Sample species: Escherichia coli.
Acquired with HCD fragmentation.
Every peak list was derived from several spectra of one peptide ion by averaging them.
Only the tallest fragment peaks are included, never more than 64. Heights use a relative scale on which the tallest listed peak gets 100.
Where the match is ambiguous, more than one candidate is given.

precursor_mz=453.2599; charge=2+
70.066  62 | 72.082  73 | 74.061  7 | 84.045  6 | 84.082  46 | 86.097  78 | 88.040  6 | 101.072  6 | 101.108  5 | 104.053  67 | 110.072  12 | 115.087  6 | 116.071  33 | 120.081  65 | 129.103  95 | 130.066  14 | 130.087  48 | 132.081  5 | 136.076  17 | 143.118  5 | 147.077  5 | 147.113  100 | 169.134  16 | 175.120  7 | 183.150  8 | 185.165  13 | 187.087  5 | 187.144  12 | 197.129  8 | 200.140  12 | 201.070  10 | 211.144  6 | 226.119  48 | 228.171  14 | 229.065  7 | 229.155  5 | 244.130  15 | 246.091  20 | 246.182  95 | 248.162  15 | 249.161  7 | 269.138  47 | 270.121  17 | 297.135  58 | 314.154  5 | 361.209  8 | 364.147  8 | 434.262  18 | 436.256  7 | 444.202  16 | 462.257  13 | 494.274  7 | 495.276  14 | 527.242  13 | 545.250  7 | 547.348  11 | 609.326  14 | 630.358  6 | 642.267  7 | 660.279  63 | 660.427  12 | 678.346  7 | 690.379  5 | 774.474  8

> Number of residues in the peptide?
Its length is 8 residues.

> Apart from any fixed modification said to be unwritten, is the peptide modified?
None.

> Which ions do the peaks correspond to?
72.082 is Imm-V, 74.061 is Imm-T, 84.082 is Imm-K-NH3, 86.097 is Imm-L/I, 101.108 is Imm-K, 104.053 is Imm-M, 129.103 is y_1-H2O, 130.087 is y_1-NH3, 147.113 is y_1, 229.065 is b_2-NH3, 246.091 is b_2, 248.162 is y_2, 434.262 is y_4, 547.348 is y_5, 660.427 is y_6, 774.474 is y_7

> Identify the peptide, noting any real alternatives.
MNLLSVTK
P(correct): 99%

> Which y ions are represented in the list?
y1, y2, y4, y5, y6 and y7.